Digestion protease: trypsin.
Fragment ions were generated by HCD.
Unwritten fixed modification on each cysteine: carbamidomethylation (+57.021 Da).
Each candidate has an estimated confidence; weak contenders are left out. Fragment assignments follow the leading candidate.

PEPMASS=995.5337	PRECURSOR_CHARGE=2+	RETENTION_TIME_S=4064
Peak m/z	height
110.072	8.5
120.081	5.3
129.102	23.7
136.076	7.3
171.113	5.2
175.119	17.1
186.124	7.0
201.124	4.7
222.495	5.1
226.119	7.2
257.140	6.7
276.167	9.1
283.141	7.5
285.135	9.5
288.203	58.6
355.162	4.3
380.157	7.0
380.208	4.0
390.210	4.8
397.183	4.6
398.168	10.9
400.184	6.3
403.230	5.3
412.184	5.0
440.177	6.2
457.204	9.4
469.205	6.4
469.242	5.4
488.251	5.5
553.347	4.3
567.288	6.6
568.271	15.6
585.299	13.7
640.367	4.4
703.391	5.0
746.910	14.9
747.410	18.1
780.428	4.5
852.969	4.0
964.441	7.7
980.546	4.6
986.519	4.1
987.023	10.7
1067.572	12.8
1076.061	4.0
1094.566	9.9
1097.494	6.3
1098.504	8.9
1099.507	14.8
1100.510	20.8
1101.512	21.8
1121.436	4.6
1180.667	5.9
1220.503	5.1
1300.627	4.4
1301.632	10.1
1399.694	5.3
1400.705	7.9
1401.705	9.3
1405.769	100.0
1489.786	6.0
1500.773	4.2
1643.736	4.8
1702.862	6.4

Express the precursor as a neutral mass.
1989.053 Da, from (m/z − 1.00728) × 2.

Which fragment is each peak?
m/z 136.076: immonium Y
m/z 171.113: b2+
m/z 175.119: y1+
m/z 186.124: int. GK
m/z 201.124: int. LS
m/z 226.119: int. PQ
m/z 288.203: y2+
m/z 400.184: b4+
m/z 403.230: y3+
m/z 440.177: b5-NH3+
m/z 457.204: b5+
m/z 567.288: b6-H2O+
m/z 568.271: b6-NH3+
m/z 585.299: b6+
m/z 703.391: y12++
m/z 780.428: y6+
m/z 852.969: y15++
m/z 980.546: y8+
m/z 987.023: prec-NH3++
m/z 1067.572: y9+
m/z 1180.667: y10+
m/z 1405.769: y12+
m/z 1702.862: b16+

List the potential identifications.
VADNGKPQLSSLTYIDIR - confident

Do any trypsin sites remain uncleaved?
No.